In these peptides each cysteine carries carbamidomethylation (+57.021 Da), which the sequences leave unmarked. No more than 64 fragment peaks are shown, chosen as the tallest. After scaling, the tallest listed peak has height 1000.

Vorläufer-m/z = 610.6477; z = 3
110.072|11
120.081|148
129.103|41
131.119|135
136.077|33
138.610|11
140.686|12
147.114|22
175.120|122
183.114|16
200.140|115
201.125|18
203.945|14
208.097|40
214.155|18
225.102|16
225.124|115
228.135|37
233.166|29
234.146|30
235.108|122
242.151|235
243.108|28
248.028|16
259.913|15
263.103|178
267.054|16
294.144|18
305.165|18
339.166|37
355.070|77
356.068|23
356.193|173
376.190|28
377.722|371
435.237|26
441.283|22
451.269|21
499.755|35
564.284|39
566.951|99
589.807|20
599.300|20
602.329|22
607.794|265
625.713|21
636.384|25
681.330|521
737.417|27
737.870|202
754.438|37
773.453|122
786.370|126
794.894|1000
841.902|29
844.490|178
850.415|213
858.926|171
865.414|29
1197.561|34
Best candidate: IQNIFSEEDFRLYR (0.99)
Mods: none
Monoisotopic mass: 1828.9108 Da
Intensity explained: 77%
Bond coverage: 11 of 13
Measured neutral mass: 1828.921 Da
Stretches of unproven order: F10-R11, L12-Y13
Matched peaks: 120.081 is Imm-F; 136.077 is Imm-Y; 175.120 is y(1); 200.140 is internal NI-CO; 214.155 is a(2); 225.124 is b(2)-NH3; 228.135 is internal NI; 235.108 is internal FS; 242.151 is b(2); 243.108 is internal QN; 263.103 is internal DF; 339.166 is b(3)-NH3; 356.193 is b(3); 377.722 is y(5)++; 435.237 is y(6)++; 451.269 is y(3); 499.755 is y(7)++; 564.284 is y(8)++; 607.794 is y(9)++; 681.330 is y(10)++; 737.417 is y(5)-NH3; 737.870 is y(11)++; 754.438 is y(5); 794.894 is y(12)++; 850.415 is y(13)-NH3++; 858.926 is y(13)++; 1197.561 is y(9)-NH3

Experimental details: The sample was sourced from Homo sapiens. For digestion, trypsin was used. Fragmented by HCD.